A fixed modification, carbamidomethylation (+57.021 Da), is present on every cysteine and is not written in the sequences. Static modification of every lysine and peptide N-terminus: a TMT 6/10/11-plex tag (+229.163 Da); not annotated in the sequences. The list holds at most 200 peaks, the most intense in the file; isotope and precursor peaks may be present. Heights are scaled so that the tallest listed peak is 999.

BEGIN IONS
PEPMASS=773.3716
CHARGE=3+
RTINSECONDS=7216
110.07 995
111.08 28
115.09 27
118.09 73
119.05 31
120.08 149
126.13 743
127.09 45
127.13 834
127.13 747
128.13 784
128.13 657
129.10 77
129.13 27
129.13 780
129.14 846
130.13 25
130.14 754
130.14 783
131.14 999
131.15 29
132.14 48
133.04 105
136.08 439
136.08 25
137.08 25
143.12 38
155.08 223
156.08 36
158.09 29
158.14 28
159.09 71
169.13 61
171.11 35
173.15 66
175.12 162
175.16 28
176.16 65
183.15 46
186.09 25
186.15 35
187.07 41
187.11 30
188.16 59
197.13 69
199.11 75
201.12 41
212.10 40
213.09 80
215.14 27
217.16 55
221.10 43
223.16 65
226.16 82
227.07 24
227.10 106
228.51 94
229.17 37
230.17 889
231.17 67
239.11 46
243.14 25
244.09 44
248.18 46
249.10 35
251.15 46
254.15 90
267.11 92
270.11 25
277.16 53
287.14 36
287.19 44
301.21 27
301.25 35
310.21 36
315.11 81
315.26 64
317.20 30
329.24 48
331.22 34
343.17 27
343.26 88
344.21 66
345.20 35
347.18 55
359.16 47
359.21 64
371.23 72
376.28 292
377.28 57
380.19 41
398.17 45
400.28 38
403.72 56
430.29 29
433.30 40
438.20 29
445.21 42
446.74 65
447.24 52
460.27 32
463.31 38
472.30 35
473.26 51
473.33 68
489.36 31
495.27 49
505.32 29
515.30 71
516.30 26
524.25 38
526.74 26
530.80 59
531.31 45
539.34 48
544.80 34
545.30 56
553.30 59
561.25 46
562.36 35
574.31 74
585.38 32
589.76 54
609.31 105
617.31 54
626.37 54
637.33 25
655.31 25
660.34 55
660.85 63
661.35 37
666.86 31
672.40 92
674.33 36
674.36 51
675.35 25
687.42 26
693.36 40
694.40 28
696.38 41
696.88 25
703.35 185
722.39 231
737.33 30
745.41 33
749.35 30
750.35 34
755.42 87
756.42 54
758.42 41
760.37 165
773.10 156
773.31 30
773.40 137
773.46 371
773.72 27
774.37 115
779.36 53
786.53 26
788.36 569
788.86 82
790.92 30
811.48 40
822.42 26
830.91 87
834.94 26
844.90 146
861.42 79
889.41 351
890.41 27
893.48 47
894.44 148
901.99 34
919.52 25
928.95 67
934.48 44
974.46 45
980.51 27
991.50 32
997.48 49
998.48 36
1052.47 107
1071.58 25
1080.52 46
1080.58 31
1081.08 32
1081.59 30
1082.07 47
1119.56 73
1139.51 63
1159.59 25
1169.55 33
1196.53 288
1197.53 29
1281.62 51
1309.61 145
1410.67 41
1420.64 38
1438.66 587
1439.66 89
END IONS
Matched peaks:
H immonium: 110.07
H immonium M+1: 111.08
y1: 118.09
reporter: 126.13
int(PG-CO): 127.09
reporter: 127.13
reporter: 127.13
reporter: 128.13
reporter: 128.13
reporter: 129.13
reporter: 129.13
reporter: 129.14
reporter: 130.13
reporter: 130.14
reporter: 130.14
reporter: 131.14
reporter: 131.15
reporter M+1: 132.14
C(cam) immonium: 133.04
Y immonium: 136.08
Y immonium M+1: 137.08
int(GI-CO): 143.12
int(PG): 155.08
int(GI): 171.11
int(EG): 187.07
int(IE-CO): 215.14
y2: 217.16
int(HI-CO): 223.16
tag ion: 230.17
tag ion M+1: 231.17
int(EH-CO): 239.11
int(IE): 243.14
int(EH-H2O): 249.10
int(HI): 251.15
int(PGV): 254.15
int(EH): 267.11
int(CPG): 315.11
a1: 331.22
b1: 359.21
y4: 371.23
int(IEH): 380.19
b2: 473.26
b3: 574.31
a4: 675.35
b4: 703.35
b5: 760.37
b12-H2O++: 779.36
b12++: 788.36
b12++ M+1: 788.86
b13++: 844.90
a6: 861.42
b6: 889.41
b6 M+1: 890.41
b14++: 894.44
b15++: 974.46
b7: 1052.47
b8: 1139.51
b9: 1196.53
b9 M+1: 1197.53
a10: 1281.62
b10: 1309.61
a11: 1410.67
b11-H2O: 1420.64
b11: 1438.66
b11 M+1: 1439.66
Suggested sequence: ENTEGEYSGIEHIVCPGVV 99%
Intensity explained: 68%; Bonds covered: 17 of 18; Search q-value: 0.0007; Protein match: Isocitrate dehydrogenase [NAD] subunit 2, mitochondrial (IDH2, P28241); Neutral mass: 2317.093 Da; Cleavage: one end was not made by the enzyme; Order taken from the database: P16-G17

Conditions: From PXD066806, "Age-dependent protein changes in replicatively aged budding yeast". The analysed material came from Saccharomyces cerevisiae. Experimental condition: strain: BY4743 (diploid); material: isolated nuclei. The digest was prepared with trypsin. Data were collected on Q Exactive.